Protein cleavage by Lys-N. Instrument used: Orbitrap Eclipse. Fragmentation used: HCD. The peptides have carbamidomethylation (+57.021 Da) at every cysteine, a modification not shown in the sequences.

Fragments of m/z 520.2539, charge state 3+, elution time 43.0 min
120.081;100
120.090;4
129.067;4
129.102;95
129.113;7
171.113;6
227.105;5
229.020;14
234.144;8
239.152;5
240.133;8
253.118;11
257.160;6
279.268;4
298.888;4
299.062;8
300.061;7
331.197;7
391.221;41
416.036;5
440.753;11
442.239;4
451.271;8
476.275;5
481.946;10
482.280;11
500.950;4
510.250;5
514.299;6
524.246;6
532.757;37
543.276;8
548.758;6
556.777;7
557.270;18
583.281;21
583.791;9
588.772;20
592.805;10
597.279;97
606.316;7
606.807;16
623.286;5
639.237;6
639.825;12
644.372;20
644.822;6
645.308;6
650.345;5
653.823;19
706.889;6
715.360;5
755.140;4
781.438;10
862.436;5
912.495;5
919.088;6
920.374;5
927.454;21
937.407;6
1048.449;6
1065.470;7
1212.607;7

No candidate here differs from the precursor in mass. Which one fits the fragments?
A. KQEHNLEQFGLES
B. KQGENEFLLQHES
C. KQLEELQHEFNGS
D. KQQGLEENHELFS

Selected: D, KQQGLEENHELFS.

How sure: 99%
Labelled peaks: [(120.08, "b(2)-H2O(2+)"), (171.11, "internal GL"), (239.15, "b(2)-H2O"), (240.13, "b(2)-NH3"), (253.12, "y(2)"), (257.16, "b(2)"), (442.24, "b(4)"), (524.25, "b(9)-NH3(2+)"), (532.76, "b(9)(2+)"), (588.77, "b(10)-NH3(2+)"), (597.28, "b(10)(2+)"), (644.82, "b(11)-H2O(2+)"), (645.31, "b(11)-NH3(2+)"), (653.82, "b(11)(2+)"), (927.45, "b(8)")]